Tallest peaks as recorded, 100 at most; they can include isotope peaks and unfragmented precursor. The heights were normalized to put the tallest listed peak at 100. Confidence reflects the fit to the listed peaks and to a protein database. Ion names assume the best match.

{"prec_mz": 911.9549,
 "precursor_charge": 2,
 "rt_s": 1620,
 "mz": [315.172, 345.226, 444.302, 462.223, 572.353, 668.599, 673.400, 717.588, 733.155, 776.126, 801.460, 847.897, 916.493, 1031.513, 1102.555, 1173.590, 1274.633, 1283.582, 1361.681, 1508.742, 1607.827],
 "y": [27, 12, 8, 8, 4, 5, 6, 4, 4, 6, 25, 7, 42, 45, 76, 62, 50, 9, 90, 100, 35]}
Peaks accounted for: 345.23: y(3) +GIR, 444.30: y(4) +V, 572.35: y(5) +Q, 673.40: y(6) +T, 801.46: y(7) +Q, 916.49: y(8) +N[Deamidated], 1031.51: y(9) +D, 1102.56: y(10) +A, 1173.59: y(11) +A, 1274.63: y(12) +T, 1361.68: y(13) +S, 1508.74: y(14) +F, 1607.83: y(15) +V, 315.17: b(3) +SQV
Proposed sequence: SQVFSTAADN[Deamidated]QTQVGIR
Confidence: 99%
Modifications: deamidation on N10; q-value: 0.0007; Observed mass: 1821.895 Da; Residues whose order the peaks leave open: S1-Q2, G15-R17

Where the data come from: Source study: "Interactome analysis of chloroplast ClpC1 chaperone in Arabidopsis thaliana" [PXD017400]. The sample was taken from Arabidopsis thaliana. The sample: material: rosette leaf, StrepTactin affinity eluate. Enzyme: trypsin. The data come from Q Exactive.